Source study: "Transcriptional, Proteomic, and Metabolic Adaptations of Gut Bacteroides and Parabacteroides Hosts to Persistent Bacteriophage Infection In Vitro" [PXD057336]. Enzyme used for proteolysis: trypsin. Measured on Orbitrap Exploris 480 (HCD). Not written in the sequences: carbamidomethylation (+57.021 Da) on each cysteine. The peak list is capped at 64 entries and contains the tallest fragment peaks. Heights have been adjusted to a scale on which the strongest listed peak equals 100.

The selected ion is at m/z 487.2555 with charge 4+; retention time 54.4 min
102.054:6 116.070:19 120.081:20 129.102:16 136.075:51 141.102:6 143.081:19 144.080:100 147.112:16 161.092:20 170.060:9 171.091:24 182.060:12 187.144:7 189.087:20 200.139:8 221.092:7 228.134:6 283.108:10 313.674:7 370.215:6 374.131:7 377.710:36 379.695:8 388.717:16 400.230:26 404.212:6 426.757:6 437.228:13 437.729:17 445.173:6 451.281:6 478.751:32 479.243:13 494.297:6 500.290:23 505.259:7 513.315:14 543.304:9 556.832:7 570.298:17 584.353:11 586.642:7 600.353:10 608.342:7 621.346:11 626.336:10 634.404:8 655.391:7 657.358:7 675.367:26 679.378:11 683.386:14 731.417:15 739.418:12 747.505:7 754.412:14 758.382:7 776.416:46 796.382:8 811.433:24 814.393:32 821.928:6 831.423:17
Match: STPSESGTSLFILHEGRK
Posterior probability: 99%
Molecular formula: C84H136N24O29
Precursor error: +1.2 ppm
Explained intensity: 21%
Bonds covered: 9 of 17
Neutral mass: 1944.993 Da
Residues the ladder does not order: S1-T2, P3-S6, G7-T8, H14-R17
Identified fragments: y1 at 147.11 | y5 at 626.34 | y5++ at 313.67 | y6 at 739.42 | y6++ at 370.22 | y7++ at 426.76 | y8++ at 500.29 | y9++ at 556.83 | y10++ at 600.35 | y12++ at 679.38 | y16+++ at 586.64 | b2 at 189.09 | y1-H2O at 129.10 | y15-H2O++ at 821.93 | a2 at 161.09 | Imm-E at 102.05 | Imm-F at 120.08
Probable co-eluting peptide: YGPYIAYK, 2+, precursor 487.75. Ions: b2 at 221.09 | y4 at 494.30 | y5 at 657.36 | y6 at 754.41 | y7 at 811.43